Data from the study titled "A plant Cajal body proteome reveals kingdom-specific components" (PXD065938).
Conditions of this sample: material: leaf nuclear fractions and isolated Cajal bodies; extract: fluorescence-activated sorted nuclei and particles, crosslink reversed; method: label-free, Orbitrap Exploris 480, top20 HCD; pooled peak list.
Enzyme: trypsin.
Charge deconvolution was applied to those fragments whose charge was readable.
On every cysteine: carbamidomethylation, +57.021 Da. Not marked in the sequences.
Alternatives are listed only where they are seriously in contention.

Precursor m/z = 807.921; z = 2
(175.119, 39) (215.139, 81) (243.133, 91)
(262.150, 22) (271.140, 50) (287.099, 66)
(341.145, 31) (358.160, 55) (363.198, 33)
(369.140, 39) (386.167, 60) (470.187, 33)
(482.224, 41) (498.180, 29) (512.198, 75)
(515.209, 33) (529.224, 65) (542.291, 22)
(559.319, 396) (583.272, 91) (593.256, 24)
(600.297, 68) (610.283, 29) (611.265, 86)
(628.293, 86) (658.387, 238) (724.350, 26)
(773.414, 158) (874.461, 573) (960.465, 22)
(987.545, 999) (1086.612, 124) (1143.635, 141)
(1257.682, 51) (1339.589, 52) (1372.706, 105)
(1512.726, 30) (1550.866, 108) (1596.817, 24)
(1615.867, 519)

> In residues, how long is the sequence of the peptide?
Length: 15 residues.

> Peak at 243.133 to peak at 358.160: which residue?
The gap equals 115.027 and corresponds to aspartate (D), which has a residue mass of 115.027.

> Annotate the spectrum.
  175.119 y1
  262.150 y2
  363.198 y3
  559.319 y5
  658.387 y6
  773.414 y7
  874.461 y8
  987.545 y9
  1086.612 y10
  1143.635 y11
  1257.682 y12
  1372.706 y13
  243.133 b2
  358.160 b3
  529.224 b5
  628.293 b6
  542.291 y5-NH3
  512.198 b5-NH3
  610.283 b6-H2O
  611.265 b6-NH3
  724.350 b7-NH3
  215.139 a2
  600.297 a6
  271.140 internal NGV
  287.099 internal DNG
  386.167 internal DNGV

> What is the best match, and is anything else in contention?
LEDNGVITDVPVTSR
ID confidence: 0.99
Other possibilities: none

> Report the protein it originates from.
UBP1-associated protein 2C-like (LOC104212589, A0A1U7UVX8, Nicotiana sylvestris), residues 9 to 23; the same sequence is also encoded elsewhere (other genes: 1).